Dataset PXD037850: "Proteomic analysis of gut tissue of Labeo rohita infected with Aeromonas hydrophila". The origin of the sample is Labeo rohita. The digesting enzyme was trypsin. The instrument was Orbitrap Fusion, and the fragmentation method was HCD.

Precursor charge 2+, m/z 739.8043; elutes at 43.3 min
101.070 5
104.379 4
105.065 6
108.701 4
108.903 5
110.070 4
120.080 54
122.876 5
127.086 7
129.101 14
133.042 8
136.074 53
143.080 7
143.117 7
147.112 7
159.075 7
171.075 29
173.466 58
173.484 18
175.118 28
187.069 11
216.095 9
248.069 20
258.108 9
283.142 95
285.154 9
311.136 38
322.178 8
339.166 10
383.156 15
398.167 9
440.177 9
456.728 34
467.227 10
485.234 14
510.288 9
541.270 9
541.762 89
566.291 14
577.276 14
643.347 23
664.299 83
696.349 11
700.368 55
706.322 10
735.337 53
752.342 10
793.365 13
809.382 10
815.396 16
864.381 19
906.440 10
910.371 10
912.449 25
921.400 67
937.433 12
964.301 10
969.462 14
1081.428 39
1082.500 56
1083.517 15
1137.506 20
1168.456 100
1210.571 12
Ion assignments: 120.080 -> imm F; 133.042 -> imm C(cam); 136.074 -> imm Y; 159.075 -> int(GE-CO); 175.118 -> y1; 187.069 -> int(GE); 248.069 -> int(SC[+57.0215]); 258.108 -> int(GEA); 283.142 -> a2; 311.136 -> b2; 398.167 -> b3; 664.299 -> y5; 735.337 -> y6; 864.381 -> y7; 921.400 -> y8; 1081.428 -> y9; 1168.456 -> y10
Leading candidate: FYSC[+57.0215]GEAPNYDR
Certainty: 0.99
Alternatives: -
Modifications: carbamidomethylation on C4 | Chemical formula: C64H87N17O22S | Error: +0.6 ppm | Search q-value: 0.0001